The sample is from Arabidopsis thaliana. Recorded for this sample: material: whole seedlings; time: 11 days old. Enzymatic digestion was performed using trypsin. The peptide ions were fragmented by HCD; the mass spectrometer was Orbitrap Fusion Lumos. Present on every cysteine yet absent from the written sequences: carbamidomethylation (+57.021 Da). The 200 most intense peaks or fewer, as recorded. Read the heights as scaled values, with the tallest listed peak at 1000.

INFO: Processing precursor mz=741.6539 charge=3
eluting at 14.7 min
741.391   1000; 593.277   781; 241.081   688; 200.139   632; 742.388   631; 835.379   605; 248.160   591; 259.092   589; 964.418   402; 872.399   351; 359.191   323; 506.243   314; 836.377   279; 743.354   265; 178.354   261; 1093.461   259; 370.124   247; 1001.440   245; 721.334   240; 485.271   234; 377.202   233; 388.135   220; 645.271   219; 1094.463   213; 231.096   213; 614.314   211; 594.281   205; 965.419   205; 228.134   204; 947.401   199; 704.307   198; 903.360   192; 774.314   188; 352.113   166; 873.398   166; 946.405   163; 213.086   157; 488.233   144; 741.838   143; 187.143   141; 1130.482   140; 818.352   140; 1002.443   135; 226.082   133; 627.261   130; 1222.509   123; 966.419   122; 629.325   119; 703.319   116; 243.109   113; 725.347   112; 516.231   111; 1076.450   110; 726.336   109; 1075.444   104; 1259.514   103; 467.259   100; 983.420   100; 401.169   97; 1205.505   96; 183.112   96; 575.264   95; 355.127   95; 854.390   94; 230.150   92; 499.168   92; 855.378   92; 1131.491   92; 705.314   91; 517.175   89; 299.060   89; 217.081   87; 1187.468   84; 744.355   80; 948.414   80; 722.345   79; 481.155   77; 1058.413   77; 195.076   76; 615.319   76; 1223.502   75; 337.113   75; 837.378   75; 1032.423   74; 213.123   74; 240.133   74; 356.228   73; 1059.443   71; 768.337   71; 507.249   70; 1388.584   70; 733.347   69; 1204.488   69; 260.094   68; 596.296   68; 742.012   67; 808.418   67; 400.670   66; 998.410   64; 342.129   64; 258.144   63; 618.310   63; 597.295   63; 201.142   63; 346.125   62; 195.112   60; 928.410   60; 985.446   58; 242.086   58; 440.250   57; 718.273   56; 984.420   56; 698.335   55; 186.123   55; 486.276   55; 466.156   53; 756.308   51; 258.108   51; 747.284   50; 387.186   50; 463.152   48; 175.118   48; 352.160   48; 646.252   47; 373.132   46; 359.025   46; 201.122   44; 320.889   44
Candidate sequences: {"NLKEEEEEEEENQSEETK": "confident"}
Modifications: none
Elemental formula: C88H139N23O44
Precursor mass error: +2.4 ppm
Matched intensity: 68%
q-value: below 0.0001
Explained peaks: 200.139 -> a(2), 201.142 -> a(2)+i, 213.086 -> internal-ET-H2O, 217.081 -> internal-SE, 228.134 -> b(2), 230.150 -> y(2)-H2O, 231.096 -> internal-ET, 240.133 -> internal-KE-H2O, 241.081 -> internal-EE-H2O, 242.086 -> internal-EE-H2O+i, 243.109 -> internal-NQ, 248.160 -> y(2), 258.144 -> internal-KE, 259.092 -> internal-EE, 260.094 -> internal-EE+i, 346.125 -> internal-SEE, 355.127 -> internal-EEN-H2O, 356.228 -> b(3), 359.191 -> y(3)-H2O, 370.124 -> internal-EEE-H2O, 373.132 -> internal-EEN, 377.202 -> y(3), 387.186 -> internal-KEE, 388.135 -> internal-EEE, 467.259 -> b(4)-H2O, 485.271 -> b(4), 486.276 -> b(4)+i, 488.233 -> y(4)-H2O, 506.243 -> y(4), 507.249 -> y(4)+i, 516.231 -> internal-KEEE, 517.175 -> internal-EEEE, 575.264 -> y(5)-H2O, 593.277 -> y(5), 594.281 -> y(5)+i, 596.296 -> b(5)-H2O, 614.314 -> b(5), 615.319 -> b(5)+i, 703.319 -> y(6)-H2O, 704.307 -> y(6)-NH3, 705.314 -> y(6)-NH3+i, 721.334 -> y(6), 725.347 -> b(6)-H2O, 743.354 -> b(6), 744.355 -> b(6)+i, 818.352 -> y(7)-NH3, 835.379 -> y(7), 836.377 -> y(7)+i, 837.378 -> y(7)+2i, 854.390 -> b(7)-H2O, 855.378 -> b(7)-NH3, 872.399 -> b(7), 873.398 -> b(7)+i, 946.405 -> y(8)-H2O, 947.401 -> y(8)-NH3, 964.418 -> y(8), 965.419 -> y(8)+i, 966.419 -> y(8)+2i, 998.410 -> y(16)²⁺, 1001.440 -> b(8), 1002.443 -> b(8)+i, 1075.444 -> y(9)-H2O, 1076.450 -> y(9)-H2O+i, 1093.461 -> y(9), 1094.463 -> y(9)+i, 1130.482 -> b(9), 1131.491 -> b(9)+i, 1204.488 -> y(10)-H2O, 1222.509 -> y(10), 1223.502 -> y(10)+i, 1259.514 -> b(10)